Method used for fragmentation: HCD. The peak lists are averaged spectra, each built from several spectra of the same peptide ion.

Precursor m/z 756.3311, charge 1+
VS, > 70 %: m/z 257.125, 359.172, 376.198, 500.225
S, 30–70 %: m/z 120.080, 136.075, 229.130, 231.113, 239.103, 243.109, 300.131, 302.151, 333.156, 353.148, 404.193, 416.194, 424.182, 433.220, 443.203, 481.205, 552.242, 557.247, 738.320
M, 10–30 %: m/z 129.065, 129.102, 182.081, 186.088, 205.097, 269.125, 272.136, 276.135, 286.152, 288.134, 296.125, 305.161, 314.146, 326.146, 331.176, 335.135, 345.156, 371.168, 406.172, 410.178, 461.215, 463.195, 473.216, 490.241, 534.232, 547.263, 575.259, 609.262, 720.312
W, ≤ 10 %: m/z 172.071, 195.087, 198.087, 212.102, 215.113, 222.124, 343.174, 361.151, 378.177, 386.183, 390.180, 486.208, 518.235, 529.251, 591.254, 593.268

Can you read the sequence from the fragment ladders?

The neutral mass of the precursor (m/z 756.3311, 1+) is 755.324 Da.

We read the y series from the C-terminus, starting from water plus a proton (19.018):
y1 182.081: +163.063 = Y
y2 239.103: +57.022 = G
y3 296.125: +57.022 = G
y4 353.148: +57.023 = G
y5 424.182: +71.034 = A
y6 481.205: +57.023 = G
y7 552.242: +71.037 = A
y8 609.262: +57.020 = G
Taking the last y ion from MH+ leaves 147.07 = F

b ladder (N-terminus first), start = proton (1.007):
b2 205.097: +204.090 = maybe F + G; order not shown
b3 276.135: +71.038 = A
b4 333.156: +57.021 = G
b5 404.193: +71.037 = A
b6 461.215: +57.022 = G
b7 518.235: +57.020 = G
b8 575.259: +57.024 = G
Between the last b ion and the whole peptide (MH+ - H2O): 163.06 = Y

Calculated mass 755.324 Da; matched peptide FGAGAGGGY.

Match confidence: 99%
Explained peaks: 182.081 (y1), 239.103 (y2), 296.125 (y3), 353.148 (y4), 424.182 (y5), 481.205 (y6), 552.242 (y7), 609.262 (y8), 205.097 (b2), 276.135 (b3), 333.156 (b4), 404.193 (b5), 461.215 (b6), 518.235 (b7), 575.259 (b8), 335.135 (y4-H2O), 386.183 (b5-H2O), 443.203 (b6-H2O), 500.225 (b7-H2O), 557.247 (b8-H2O), 305.161 (a4), 376.198 (a5), 433.220 (a6), 490.241 (a7), 547.263 (a8), 738.320 (precursor-H2O), 129.065 (internal GA), 172.071 (internal GGG), 186.088 (internal GAG), 243.109 (internal GAGG), 257.125 (internal GAGA), 120.080 (imm(F)), 136.075 (imm(Y))